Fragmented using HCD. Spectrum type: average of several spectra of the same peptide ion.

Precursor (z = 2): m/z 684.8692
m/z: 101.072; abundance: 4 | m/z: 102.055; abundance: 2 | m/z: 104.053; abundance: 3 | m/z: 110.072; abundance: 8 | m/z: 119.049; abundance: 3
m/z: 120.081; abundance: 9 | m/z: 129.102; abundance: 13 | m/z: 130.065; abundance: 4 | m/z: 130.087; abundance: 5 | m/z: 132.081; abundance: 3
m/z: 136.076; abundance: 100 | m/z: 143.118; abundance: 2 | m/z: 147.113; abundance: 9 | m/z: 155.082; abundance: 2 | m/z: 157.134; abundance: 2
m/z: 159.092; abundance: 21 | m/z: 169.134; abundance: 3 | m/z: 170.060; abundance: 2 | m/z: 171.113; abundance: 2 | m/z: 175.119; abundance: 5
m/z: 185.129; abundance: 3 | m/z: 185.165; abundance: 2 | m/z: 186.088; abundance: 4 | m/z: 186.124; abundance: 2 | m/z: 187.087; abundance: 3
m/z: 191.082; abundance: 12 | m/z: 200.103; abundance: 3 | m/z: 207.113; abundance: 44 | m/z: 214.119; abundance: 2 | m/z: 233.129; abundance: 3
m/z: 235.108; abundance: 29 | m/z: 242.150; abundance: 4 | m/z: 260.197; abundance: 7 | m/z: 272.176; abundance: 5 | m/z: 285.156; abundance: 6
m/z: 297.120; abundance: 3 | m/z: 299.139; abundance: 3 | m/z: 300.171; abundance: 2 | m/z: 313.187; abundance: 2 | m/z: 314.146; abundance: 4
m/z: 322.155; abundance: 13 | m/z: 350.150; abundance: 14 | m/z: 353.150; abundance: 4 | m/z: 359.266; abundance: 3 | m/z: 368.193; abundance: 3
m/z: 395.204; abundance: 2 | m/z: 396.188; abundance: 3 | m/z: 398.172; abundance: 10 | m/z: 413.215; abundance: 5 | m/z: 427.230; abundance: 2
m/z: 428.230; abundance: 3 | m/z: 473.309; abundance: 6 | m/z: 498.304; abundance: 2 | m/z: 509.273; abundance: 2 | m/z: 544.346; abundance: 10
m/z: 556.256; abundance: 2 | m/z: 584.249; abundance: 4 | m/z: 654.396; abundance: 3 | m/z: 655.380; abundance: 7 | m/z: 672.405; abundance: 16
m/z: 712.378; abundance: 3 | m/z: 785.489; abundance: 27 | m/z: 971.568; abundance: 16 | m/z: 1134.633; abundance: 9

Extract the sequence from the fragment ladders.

With m/z 684.8692 and charge 2+, the precursor has a neutral mass of 1367.724 Da.

y ladder (C-terminus first), start = water + proton (19.018):
y1 147.113: +128.095 = K
y2 260.197: +113.084 = L/I
y3 359.266: +99.069 = V
y4 473.309: +114.043 = N
y5 544.346: +71.037 = A
y6 672.405: +128.059 = Q
y7 785.489: +113.084 = L/I
y8 971.568: +186.079 = W
y9 1134.633: +163.065 = Y
The whole peptide (MH+) lies 234.10 above the last y ion, matching possibly A + Y, or F + S, or H + P (order not shown)

From a start of one proton (1.007), the b ions read from the N-terminal end:
b2 235.108: +234.101 = possibly A + Y, or F + S, or H + P (order not shown)
b3 398.172: +163.064 = Y
b4 584.249: +186.077 = W

These singly charged ions give only part of the sequence: [234.101 Da]YWLQANVLK. L is written for L/I.

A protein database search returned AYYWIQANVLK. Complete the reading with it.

234.101: AY, 234.100 by calculation
Total: 1367.724 Da calculated, 1367.724 Da from the precursor.

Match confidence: 99%
Fragment matches: 101.07 (imm Q) | 129.10 (y1-H2O) | 130.09 (y1-NH3) | 136.08 (imm Y) | 147.11 (y1) | 159.09 (imm W) | 186.09 (internal AN) | 186.12 (internal NV-CO) | 200.10 (internal QA) | 207.11 (a2) | 214.12 (internal NV) | 235.11 (b2) | 242.15 (internal IQ) | 260.20 (y2) | 272.18 (internal WI-CO) | 285.16 (internal ANV) | 300.17 (internal WI) | 313.19 (internal IQA) | 314.15 (internal QAN) | 322.16 (internal YW-CO) | 350.15 (internal YW) | 359.27 (y3) | 398.17 (b3) | 413.22 (internal QANV) | 427.23 (internal IQAN) | 428.23 (internal WIQ) | 473.31 (y4) | 544.35 (y5) | 556.26 (a4) | 584.25 (b4) | 655.38 (y6-NH3) | 672.41 (y6) | 785.49 (y7) | 971.57 (y8) | 1134.63 (y9)